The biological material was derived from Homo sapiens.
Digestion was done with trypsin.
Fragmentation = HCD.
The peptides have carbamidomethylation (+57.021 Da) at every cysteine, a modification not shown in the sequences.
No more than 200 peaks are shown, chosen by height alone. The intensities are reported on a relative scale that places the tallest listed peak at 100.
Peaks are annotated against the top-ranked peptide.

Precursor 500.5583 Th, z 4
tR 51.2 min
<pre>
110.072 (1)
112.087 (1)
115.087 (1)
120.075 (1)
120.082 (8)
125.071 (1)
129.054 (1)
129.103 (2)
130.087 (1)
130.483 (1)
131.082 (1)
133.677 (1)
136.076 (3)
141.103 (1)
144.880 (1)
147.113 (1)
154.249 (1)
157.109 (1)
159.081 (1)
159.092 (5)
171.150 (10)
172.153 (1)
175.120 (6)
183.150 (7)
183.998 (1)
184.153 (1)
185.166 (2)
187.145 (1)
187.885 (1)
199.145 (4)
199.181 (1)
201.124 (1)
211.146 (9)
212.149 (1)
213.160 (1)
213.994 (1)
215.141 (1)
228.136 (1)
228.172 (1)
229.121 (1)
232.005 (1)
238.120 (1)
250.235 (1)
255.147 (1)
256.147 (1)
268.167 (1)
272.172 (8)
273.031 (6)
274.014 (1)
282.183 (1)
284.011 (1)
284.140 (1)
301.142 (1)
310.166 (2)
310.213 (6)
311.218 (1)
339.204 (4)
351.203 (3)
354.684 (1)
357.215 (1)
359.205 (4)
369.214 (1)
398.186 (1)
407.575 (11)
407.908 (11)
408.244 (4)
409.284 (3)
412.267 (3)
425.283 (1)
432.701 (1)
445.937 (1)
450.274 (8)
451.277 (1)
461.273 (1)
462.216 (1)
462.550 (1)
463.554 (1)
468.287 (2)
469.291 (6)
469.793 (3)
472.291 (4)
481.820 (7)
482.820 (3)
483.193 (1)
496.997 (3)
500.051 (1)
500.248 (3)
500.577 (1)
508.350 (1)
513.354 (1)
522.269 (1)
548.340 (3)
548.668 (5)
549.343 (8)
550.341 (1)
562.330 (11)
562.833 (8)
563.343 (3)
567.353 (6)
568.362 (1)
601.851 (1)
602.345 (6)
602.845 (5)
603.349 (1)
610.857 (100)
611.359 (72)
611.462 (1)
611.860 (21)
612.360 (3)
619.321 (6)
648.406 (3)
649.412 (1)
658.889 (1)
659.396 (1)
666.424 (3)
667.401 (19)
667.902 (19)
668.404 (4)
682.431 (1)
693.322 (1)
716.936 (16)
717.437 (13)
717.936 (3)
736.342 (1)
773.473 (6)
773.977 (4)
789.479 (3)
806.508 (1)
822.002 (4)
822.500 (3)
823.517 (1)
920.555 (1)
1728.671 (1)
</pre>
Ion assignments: y1 +R (175.120) | y2 +P (272.172) | y4 +KL (513.354) | y7^2 +PGR (412.267) | y8^2 +N (469.291) | y9^2 +W (562.330) | y10^2 +P (610.857) | y10^3 (407.575) | y11^2 +L (667.401) | y12^2 +V (716.936) | y13^2 +L (773.473) | y14^2 +P (822.002) | y14^3 (548.340) | b2 +VV (199.145) | b4 +SA (357.215) | b6 +PL (567.353) | b7 +V (666.424) | y1-H2O (157.109) | y2-NH3 (255.147) | y7-NH3 (806.508) | y8-NH3 (920.555) | y10-NH3^2 (602.345) | y11-NH3^2 (658.889) | b3-H2O (268.167) | b4-H2O (339.204) | b6-H2O (549.343) | b7-H2O (648.406) | a2 (171.150) | PL-CO internal (183.150) | LV-CO internal (185.166) | PL internal (211.146) | LV internal (213.160) | PW-CO internal (256.147) | APL internal (282.183) | PW internal (284.140) | PLV internal (310.213) | SAPL internal (369.214) | PWN internal (398.186) | immonium R-NH3 (112.087) | immonium W (159.092) | a2 13C (172.153) | PL-CO internal 13C (184.153) | PL internal 13C (212.149) | PLV internal 13C (311.218) | y10^3 13C (407.908) | y10^3 13C2 (408.244) | y8^2 13C (469.793) | y9^2 13C (562.833) | b6 13C (568.362) | y10-NH3^2 13C (602.845) | y10-NH3^2 13C2 (603.349) | y10^2 13C (611.359) | y10^2 13C2 (611.860) | y10^2 13C3 (612.360) | b7-H2O 13C (649.412) | y11-NH3^2 13C (659.396) | y11^2 13C (667.902) | y11^2 13C2 (668.404) | y12^2 13C (717.437) | y12^2 13C2 (717.936) | y13^2 13C (773.977) | y14^2 13C (822.500)
Peptide call: VVSAPLVLPWNPGRKLPR [confident]
Elemental formula: C94H155N27O21; Calculated mass: 1998.1891 Da; Bond coverage: 12 of 17; From protein: Leucine-rich repeat neuronal protein 2 (LRRN2, O75325); Position in protein: 681-698; Species: Homo sapiens; Measured neutral mass: 1998.204 Da; Order not shown by the fragments: S3-A4, P12-R14, K15-L16